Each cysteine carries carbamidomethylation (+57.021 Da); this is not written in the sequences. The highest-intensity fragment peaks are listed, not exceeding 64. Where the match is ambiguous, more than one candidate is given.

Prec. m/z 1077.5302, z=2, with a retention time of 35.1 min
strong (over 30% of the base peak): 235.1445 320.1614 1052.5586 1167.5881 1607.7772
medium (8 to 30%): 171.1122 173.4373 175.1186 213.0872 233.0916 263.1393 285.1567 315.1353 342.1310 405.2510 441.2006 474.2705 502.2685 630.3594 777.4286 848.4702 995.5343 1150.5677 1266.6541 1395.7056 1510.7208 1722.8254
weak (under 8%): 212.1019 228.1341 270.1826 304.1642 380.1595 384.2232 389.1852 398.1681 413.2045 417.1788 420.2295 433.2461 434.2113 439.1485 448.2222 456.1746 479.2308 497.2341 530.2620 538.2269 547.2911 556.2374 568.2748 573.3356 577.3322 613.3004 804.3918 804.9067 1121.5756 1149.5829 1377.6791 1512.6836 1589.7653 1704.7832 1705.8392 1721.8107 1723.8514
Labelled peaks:
mz,ion
175.1186,y1 +R
304.1642,y2 +E
474.2705,y4 +GI
573.3356,y5 +V
630.3594,y6 +G
777.4286,y7 +F
848.4702,y8 +A
995.5343,y9 +F
1052.5586,y10 +G
1167.5881,y11 +N[Deamidated]
1266.6541,y12 +V
1395.7056,y13 +E
1510.7208,y14 +D
1607.7772,y15 +P
804.3918,y15++
1721.8107,y16 +N
263.1393,b2 +YV
320.1614,b3 +G
433.2461,b4 +L
547.2911,b5 +N
1149.5829,y11-H2O
1150.5677,y11-NH3
1377.6791,y13-H2O
1589.7653,y15-H2O
1704.7832,y16-NH3
530.2620,b5-NH3
235.1445,a2
405.2510,a4
171.1122,int GL
212.1019,int NP
213.0872,int PD
228.1341,int LN
270.1826,int VGL
285.1567,int GLN
342.1310,int PDE
384.2232,int VGLN
441.2006,int PDEV
456.1746,int NPDE
1722.8254,y16 13C
Suggested sequence: YVGLNPDEVN[Deamidated]GFAFGVGIER (99%)
Error: +1.4 ppm
Cleavages seen: 17 of 19
Source protein: Phenylalanine--tRNA ligase alpha subunit (pheS, Q8RHB4)
Residues: 293-312
Organism: Fusobacterium nucleatum
Order not fixed by the main ion series: Y1-V2, G17-I18

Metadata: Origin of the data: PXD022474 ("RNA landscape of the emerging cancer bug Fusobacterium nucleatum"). Source species: Fusobacterium nucleatum subsp. nucleatum ATCC 23726. Sample details: strain: ATCC 23726. The protein sample was treated with trypsin for digestion. These are HCD spectra acquired on Orbitrap Fusion.